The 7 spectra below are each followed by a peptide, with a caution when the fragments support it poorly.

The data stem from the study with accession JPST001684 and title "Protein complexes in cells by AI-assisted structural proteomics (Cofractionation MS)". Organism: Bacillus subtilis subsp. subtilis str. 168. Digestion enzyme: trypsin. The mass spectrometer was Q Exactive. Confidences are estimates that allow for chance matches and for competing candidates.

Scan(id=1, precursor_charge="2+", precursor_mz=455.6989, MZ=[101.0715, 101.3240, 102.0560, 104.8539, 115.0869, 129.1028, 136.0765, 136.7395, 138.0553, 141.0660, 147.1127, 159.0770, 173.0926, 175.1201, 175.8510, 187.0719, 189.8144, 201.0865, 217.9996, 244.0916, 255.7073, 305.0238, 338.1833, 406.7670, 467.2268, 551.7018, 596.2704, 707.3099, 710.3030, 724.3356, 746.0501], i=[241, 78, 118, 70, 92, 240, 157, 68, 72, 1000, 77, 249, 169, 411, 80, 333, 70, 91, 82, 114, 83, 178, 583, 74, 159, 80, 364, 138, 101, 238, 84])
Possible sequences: no confident match

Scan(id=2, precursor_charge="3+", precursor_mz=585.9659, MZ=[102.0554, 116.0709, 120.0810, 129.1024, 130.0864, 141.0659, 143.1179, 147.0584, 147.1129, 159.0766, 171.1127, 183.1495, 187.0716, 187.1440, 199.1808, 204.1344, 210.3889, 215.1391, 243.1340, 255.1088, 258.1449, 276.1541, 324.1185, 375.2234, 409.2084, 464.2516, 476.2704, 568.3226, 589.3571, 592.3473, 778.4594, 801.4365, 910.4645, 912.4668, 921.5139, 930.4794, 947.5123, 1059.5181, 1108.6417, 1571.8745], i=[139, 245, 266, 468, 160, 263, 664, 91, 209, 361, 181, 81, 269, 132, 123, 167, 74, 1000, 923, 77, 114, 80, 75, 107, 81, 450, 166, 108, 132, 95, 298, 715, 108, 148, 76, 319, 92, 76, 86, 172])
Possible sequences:
- AVNGTAFC[+71.0371]E[+14.0157]PIGHVQK | 40%
- other | 60%
Marked peaks: a2 (143.1179), y1-18 (129.1024), y7 (778.4594), imm. F (120.0810), y1 (147.1129), b2 (171.1127), y1-17 (130.0864), y2-17 (258.1449), y5 (568.3226), y5-17^2 (276.1541), y8 (921.5139)

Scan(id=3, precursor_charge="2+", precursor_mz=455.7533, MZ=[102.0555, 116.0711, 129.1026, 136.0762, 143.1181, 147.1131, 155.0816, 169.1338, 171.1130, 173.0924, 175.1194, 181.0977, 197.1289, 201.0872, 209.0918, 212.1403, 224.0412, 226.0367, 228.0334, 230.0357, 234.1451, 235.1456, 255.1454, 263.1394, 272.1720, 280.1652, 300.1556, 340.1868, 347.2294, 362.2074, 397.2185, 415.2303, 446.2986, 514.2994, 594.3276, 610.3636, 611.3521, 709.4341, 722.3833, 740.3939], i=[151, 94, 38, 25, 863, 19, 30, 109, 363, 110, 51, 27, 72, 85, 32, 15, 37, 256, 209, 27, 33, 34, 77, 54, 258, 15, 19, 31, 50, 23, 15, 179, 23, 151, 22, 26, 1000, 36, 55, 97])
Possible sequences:
- GLEPVE(+14.02)PR | 90%
Marked peaks: y5 (611.3521), a2 (143.1181), b2 (171.1130), y2 (272.1720), y3 (415.2303), imm. E (102.0555), y4 (514.2994), int. PV-28 (169.1338), y6 (740.3939), y2-17 (255.1454), int. PV (197.1289), y6-18 (722.3833), y1 (175.1194), int. LEP (340.1868), y5-17 (594.3276), b3 (300.1556), y3-18 (397.2185)

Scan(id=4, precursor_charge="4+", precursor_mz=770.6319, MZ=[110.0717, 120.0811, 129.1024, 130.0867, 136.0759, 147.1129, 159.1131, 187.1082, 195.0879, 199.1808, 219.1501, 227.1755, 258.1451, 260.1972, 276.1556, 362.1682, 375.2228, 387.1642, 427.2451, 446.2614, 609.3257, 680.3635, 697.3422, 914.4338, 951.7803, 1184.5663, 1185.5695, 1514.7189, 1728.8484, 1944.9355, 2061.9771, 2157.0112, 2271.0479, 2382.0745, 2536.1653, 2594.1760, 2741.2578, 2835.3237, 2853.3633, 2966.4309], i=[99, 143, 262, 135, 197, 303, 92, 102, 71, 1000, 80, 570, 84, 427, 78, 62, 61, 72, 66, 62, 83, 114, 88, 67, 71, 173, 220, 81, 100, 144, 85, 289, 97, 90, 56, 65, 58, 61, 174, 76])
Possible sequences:
- MEKILIFGHQN[+0.9840]PDTDTIC[+71.0371]SAIAYADLK | 40%
- MEKILIFGHQ[+0.9840]NPDTDTIC[+71.0371]SAIAYADLK | 10%
- MEKILIFGHQNPDTDTIC[+71.0371]SAIAYADLK via the M+1 peak | 10%
- other | 40%
The 1 Da shift has two readings: isotope or deamidation.
Marked peaks (first sequence): y2 (260.1972), y1 (147.1129), y1-18 (129.1024), imm. Y (136.0759), imm. F (120.0811), y1-17 (130.0867), y6 (680.3635), imm. H (110.0717), y5 (609.3257), y4 (446.2614), y3 (375.2228)

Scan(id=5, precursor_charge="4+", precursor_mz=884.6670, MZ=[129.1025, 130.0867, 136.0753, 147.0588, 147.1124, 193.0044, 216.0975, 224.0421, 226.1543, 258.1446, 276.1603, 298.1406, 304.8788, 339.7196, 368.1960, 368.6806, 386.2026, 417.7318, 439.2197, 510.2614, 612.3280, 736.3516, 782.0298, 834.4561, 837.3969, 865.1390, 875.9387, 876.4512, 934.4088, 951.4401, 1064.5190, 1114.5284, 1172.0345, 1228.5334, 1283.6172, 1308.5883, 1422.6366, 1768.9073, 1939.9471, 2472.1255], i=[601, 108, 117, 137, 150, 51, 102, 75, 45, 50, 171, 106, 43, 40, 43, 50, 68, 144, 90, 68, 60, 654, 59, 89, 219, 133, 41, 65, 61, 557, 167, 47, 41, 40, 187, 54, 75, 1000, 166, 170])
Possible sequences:
- KLGGAAHAQPIKLDYC[+71.0371]SN[+0.9840]C[+71.0371]NDELNTPEAYEK | 70%
- KLGGAAHAQPIKLDYC[+71.0371]SNC[+71.0371]N[+0.9840]DELNTPEAYEK | 10%
- other | 20%
Too few site-determining ions to place the modification firmly.
Marked peaks (first sequence): y6 (736.3516), y1-18 (129.1025), y8 (951.4401), y7 (837.3969), y2 (276.1603), b22 (2472.1255), y9 (1064.5190), b18 (1939.9471), y1 (147.1124), b9^2 (417.7318), imm. Y (136.0753), y1-17 (130.0867), int. PEA (298.1406), int. NT (216.0975), y3 (439.2197), b9 (834.4561), y12 (1422.6366), y4 (510.2614), y8-17 (934.4088), y11 (1308.5883), y2-18 (258.1446), y6^2 (368.6806), b20^2 (1114.5284), b21^2 (1172.0345)

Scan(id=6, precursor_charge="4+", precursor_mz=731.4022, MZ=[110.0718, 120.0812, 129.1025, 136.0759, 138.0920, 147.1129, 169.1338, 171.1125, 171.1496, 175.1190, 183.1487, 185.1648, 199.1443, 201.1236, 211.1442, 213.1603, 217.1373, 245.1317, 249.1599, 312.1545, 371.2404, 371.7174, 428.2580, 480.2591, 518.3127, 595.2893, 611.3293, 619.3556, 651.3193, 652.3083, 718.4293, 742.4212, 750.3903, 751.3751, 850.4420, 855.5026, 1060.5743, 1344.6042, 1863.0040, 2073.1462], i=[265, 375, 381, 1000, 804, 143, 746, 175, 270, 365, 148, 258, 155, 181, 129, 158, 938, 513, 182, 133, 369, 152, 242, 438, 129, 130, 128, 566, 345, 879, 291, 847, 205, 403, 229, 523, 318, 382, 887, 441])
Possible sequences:
- GRGSVATLLVQTGTLHVGDPIVVGN(+0.98)TFGR | 90%
Marked peaks: b19 (1863.0040), y6 (652.3083), b8 (742.4212), b9 (855.5026), b21 (2073.1462), y4 (480.2591), y7 (751.3751), imm. F (120.0812), y1 (175.1190), y10 (1060.5743), int. VV-28 (171.1496), imm. H (110.0718), int. LV-28 (185.1648), b9^2 (428.2580), y8 (850.4420), int. VA (171.1125), int. LV (213.1603), int. VV (199.1443), b8^2 (371.7174), int. PI-28 (183.1487), y5 (595.2893), int. PI (211.1442), b7-18 (611.3293)

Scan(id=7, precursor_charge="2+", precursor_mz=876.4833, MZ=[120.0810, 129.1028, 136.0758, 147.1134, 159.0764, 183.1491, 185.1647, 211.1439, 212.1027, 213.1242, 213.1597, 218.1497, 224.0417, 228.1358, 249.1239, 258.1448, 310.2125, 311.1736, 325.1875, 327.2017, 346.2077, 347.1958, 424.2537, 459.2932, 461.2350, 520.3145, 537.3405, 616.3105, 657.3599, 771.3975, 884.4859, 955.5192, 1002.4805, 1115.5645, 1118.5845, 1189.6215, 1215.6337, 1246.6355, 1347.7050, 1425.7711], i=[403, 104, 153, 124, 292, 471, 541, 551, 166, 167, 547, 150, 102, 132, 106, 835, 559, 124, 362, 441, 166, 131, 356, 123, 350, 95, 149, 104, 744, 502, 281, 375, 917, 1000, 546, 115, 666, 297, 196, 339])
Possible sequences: none found